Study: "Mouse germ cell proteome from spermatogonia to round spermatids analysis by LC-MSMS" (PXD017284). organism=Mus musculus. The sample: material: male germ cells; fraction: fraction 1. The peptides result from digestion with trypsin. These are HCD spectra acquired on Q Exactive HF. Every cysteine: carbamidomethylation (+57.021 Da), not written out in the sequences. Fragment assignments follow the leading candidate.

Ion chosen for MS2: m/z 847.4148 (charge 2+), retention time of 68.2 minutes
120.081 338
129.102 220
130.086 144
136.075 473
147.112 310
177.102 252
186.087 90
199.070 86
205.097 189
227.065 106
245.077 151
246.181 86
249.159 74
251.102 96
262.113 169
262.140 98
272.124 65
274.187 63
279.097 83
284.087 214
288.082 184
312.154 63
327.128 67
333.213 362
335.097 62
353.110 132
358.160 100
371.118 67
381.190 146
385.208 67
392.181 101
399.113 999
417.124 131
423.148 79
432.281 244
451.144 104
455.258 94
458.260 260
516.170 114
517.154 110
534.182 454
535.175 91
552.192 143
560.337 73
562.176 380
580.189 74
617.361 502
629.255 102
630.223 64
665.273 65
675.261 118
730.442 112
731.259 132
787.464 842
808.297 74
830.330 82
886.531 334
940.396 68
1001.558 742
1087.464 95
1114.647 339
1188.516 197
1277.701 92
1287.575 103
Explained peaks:
y1 +K: 147.11
y2 +V: 246.18
y3 +S: 333.21
y4 +V: 432.28
y5 +Q: 560.34
y6 +G: 617.36
y7 +I: 730.44
y8 +G: 787.46
y9 +V: 886.53
y10 +D: 1001.56
y11 +L: 1114.65
y12 +Y: 1277.70
b2 +EN(deam): 245.08
b4 +GD: 417.12
b5 +Y: 580.19
b7 +LD: 808.30
y1-H2O: 129.10
y1-NH3: 130.09
b2-H2O: 227.07
b3-H2O: 284.09
b4-H2O: 399.11
b5-H2O: 562.18
b6-H2O: 675.26
a5: 552.19
internal GQ: 186.09
internal DY-CO: 251.10
internal DVG: 272.12
internal DY: 279.10
internal N(deam)GD: 288.08
internal LDVG: 385.21
internal DYL: 392.18
internal N(deam)GDY: 451.14
imm(Y): 136.08
Putative IDs:
- EN(deam)GDYLDVGIGQVSVK - 98%
Modified residues: deamidation on N2; Chemical formula: C73H116N18O28; Calculated mass: 1692.8206 Da; Backbone bonds with an ion: 13 of 15; Protein's organism: Mus musculus; Order taken from the database: E1-N2, G3-D4